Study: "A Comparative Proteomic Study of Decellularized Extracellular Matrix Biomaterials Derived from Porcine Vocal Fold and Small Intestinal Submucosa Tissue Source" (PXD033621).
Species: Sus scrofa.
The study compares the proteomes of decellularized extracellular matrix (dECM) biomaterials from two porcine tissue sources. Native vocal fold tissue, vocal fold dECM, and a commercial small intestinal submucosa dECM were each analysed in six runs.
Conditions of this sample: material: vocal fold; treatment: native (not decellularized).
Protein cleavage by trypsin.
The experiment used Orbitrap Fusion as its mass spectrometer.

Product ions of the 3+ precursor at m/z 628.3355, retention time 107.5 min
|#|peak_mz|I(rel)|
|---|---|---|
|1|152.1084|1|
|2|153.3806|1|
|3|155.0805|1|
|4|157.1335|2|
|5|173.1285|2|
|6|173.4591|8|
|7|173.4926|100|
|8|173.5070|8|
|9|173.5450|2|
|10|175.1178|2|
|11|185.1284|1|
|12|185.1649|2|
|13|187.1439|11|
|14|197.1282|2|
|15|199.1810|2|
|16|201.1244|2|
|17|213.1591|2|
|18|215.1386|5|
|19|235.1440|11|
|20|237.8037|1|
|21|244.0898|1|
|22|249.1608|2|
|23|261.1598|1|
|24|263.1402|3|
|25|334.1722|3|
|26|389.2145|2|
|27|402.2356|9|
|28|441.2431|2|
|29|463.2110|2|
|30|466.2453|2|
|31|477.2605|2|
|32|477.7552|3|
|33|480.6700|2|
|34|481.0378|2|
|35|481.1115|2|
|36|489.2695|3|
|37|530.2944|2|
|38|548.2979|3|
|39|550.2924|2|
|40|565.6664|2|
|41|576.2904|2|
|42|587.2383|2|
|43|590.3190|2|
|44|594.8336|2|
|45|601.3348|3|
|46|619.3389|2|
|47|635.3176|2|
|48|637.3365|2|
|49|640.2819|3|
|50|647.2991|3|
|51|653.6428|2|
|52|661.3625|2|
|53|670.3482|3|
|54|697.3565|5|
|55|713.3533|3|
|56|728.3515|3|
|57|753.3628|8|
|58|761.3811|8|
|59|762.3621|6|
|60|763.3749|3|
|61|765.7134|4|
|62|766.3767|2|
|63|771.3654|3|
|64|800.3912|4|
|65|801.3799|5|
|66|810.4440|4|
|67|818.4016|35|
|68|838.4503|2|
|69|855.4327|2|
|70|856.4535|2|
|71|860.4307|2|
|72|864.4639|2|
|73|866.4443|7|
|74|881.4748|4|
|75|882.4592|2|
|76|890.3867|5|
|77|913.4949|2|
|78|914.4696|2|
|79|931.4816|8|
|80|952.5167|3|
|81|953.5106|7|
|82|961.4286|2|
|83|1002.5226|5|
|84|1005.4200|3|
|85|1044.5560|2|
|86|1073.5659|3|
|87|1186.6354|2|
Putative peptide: YVASYLLAALGGNTSPSAK 99%
Modified residues: none
Calculated monoisotopic mass: 1881.9836 Da
Precursor error: +0.6 ppm
Share of listed intensity explained: 30%
Bonds covered: 11 of 18
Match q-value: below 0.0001
Neutral mass: 1881.985 Da
Order taken from the database: Y1-V2, S4-L6, G12-N13, P16-K19
Peak identities: 201.1244 y2-NH3; 235.1440 a2; 263.1402 b2; 334.1722 b3; 402.2356 y4; 466.2453 y10++; 489.2695 y5; 590.3190 y6; 697.3565 b6; 761.3811 y8; 800.3912 y9-H2O; 801.3799 y9-NH3; 810.4440 b7; 818.4016 y9; 881.4748 b8; 914.4696 y10-NH3; 931.4816 y10; 952.5167 b9; 1002.5226 y11; 1073.5659 y12; 1186.6354 y13